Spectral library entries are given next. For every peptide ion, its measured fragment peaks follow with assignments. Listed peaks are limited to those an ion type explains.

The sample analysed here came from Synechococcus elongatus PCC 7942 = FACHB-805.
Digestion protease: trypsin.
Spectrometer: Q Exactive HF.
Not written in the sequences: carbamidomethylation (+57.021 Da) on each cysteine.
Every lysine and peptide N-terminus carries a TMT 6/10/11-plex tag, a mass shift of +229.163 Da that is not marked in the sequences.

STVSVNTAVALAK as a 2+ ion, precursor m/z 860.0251
    230.1705|100 (tag ion)
    289.2074|6 (a1)
    317.2026|17 (b1)
    376.2760|40 (y1)
    390.2554|7 (a2)
    418.2502|20 (b2)
    447.3132|20 (y2)
    489.3243|8 (a3)
    517.3188|16 (b3)
    560.3969|11 (y3)
    586.3396|6 (b4-H2O)
    604.3500|19 (b4)
    631.4343|19 (y4)
    675.4250|5 (a5)
    685.4081|4 (b5-H2O)
    703.4191|9 (b5)
    730.5030|7 (y5)
    801.5396|6 (y6)
    817.4618|10 (b6)
    902.5891|4 (y7)
    918.5109|7 (b7)
    989.5482|9 (b8)
    1016.6324|6 (y8)
    1088.6172|7 (b9)
    1089.6193|8 (b9 iso1)
    1159.6520|7 (b10)
    1160.6560|7 (b10 iso1)
How sure: 0.99

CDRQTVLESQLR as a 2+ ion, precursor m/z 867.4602
    112.0874|5 (immonium R-NH3)
    158.0924|8 (y1-NH3)
    175.1191|48 (y1)
    230.1704|21 (tag ion)
    271.1765|6 (y2-NH3)
    288.2038|5 (y2)
    362.2060|5 (a1)
    390.2008|5 (b1)
    503.2939|26 (y4)
    505.2278|18 (b2)
    551.7972|4 (b7^2)
    615.3517|18 (y10^2)
    615.8531|26 (y10^2 iso1)
    616.3185|7 (b8^2)
    616.8204|7 (b8^2 iso1)
    659.8356|4 (b9^2)
    660.3369|6 (b9^2 iso1)
    661.3311|5 (b3)
    723.8641|8 (b10^2)
    724.3655|13 (b10^2 iso1)
    745.4188|5 (y6)
    858.4559|6 (parent-H2O^2)
    858.9531|51 (parent-NH3^2)
    859.4506|100 (parent-NH3^2 iso1)
    945.5398|5 (y8)
    972.4782|5 (b6-NH3)
    1073.5969|6 (y9)
    1074.6000|8 (y9 iso1)
    1203.6346|4 (a8)
    1204.6449|5 (a8 iso1)
    1231.6296|6 (b8)
    1232.6335|8 (b8 iso1)
How sure: 0.99

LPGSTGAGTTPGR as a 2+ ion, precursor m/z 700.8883
    112.0873|3 (immonium R-NH3)
    155.0816|5 (internal-PG)
    157.1083|1 (y1-H2O)
    158.0925|4 (y1-NH3)
    175.1191|13 (y1)
    215.1140|2 (y2-NH3)
    230.1703|100 (tag ion)
    242.1136|3 (internal-PGS)
    312.1665|15 (y3-NH3)
    315.2594|50 (a1)
    329.1931|12 (y3)
    343.2543|55 (b1)
    430.2411|2 (y4)
    471.2196|2 (internal-PGSTGA)
    529.7643|2 (y12^2)
    584.3595|2 (b4)
    588.3099|3 (y6)
    659.3478|2 (y7)
    691.8832|4 (parent-H2O^2)
    716.3682|6 (y8)
    742.4304|3 (b6)
    813.4669|2 (b7)
    817.4169|3 (y9)
    870.4886|3 (b8)
    904.4503|3 (y10)
    961.4701|7 (y11)
    971.5362|2 (b9)
    1040.5134|5 (y12-H2O)
    1041.4993|4 (y12-NH3)
    1058.5231|76 (y12)
    1072.5830|3 (b10)
How sure: 0.99